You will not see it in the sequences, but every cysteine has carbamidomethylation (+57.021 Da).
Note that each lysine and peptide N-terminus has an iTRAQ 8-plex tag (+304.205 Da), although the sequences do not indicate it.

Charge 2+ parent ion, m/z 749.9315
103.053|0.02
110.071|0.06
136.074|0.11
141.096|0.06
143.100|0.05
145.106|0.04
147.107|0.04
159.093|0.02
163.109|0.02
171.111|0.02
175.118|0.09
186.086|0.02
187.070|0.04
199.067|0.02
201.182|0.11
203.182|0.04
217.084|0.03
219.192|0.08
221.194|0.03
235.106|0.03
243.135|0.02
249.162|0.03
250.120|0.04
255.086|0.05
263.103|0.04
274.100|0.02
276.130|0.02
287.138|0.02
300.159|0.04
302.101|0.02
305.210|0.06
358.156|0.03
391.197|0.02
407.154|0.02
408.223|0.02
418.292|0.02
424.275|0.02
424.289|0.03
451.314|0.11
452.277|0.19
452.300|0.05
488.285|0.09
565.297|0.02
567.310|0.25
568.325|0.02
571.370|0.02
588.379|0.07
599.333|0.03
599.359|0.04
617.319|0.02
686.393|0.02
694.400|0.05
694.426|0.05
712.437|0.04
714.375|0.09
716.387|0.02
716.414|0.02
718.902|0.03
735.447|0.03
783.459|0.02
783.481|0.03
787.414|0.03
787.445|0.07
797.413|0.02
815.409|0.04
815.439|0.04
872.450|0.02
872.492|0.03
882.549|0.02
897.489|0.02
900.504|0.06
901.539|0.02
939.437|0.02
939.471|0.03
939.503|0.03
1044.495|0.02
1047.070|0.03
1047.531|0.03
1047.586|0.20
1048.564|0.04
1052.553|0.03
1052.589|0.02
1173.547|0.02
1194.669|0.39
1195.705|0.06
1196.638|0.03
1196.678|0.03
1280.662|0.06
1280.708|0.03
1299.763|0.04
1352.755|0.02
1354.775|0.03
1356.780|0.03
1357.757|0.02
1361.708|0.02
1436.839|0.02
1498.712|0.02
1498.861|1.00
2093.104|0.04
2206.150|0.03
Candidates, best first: {"FFLAVEALER": "confident"}
Chemical formula: C64[13C]7H111N16[15N]O18
Calculated monoisotopic mass: 1497.8498 Da
Precursor error: -0.9 ppm
Intensity explained: 38%
Cleavages seen: 8 of 9
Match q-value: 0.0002
Precursor neutral mass: 1497.848 Da
Peak labels: 1498.861 (p); 1047.586 (y9); 452.277 (b1); 175.118 (y1); 488.285 (y4); 787.445 (y7); 1195.705 (b8); 900.504 (y8); 694.426 (b3-H2O); 599.359 (b2); 712.437 (b3); 300.159 (y5-H2O++); 424.289 (a1); 783.481 (b4); 617.319 (y5); 287.138 (y2-NH3); 716.387 (y6); 882.549 (b5)

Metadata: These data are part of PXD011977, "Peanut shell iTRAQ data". Species: Arachis hypogaea. Sample conditions: run type: fraction series; material: shell; extract: high-pH reversed-phase peptide fraction; itraq channels: mixed treatment conditions. The protease here was trypsin. What were the spectra measured on? TripleTOF 5600.